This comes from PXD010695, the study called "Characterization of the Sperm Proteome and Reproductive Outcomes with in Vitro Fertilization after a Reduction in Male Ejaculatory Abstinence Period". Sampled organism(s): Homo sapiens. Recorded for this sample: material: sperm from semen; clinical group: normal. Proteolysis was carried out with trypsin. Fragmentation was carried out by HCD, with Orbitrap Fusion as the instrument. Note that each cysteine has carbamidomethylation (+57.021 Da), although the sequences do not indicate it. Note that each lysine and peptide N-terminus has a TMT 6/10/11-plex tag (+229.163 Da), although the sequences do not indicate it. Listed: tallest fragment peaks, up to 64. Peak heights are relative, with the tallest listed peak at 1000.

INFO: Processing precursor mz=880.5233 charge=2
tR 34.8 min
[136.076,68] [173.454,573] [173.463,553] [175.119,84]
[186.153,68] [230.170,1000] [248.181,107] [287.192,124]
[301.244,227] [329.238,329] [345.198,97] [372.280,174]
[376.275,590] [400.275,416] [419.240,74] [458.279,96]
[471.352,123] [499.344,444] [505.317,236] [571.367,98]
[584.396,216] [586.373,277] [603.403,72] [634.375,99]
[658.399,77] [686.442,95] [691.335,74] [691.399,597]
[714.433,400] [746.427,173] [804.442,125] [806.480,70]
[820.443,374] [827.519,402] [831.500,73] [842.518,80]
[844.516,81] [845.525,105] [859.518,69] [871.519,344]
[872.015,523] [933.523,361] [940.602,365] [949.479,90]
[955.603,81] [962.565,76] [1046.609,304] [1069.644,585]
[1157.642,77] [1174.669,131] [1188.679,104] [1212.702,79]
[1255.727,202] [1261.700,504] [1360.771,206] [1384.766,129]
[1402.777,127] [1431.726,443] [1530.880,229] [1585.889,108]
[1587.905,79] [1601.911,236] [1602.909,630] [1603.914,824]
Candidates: {"GLVSQLLEWEK": "almost certain"}
Formula: C76[13C]8H136N16[15N]2O22
Theoretical neutral mass: 1759.0286 Da
Intensity explained: 57%
Backbone bonds with an ion: 10 of 10
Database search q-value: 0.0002
Residues whose order the peaks leave open: none
Labelled peaks: intact tag 230.17; b1 287.19; a2 372.28; y1 376.28; b2 400.28; a3 471.35; b3 499.34; y2 505.32; b4 586.37; a5 686.44; y3 691.40; b5 714.43; y4 820.44; b6 827.52; prec-H2O^2 871.52; prec-NH3^2 872.02; y5 933.52; b7 940.60; y6 1046.61; b8 1069.64; y7-NH3 1157.64; y7 1174.67; b9 1255.73; y8 1261.70; y9 1360.77; b10 1384.77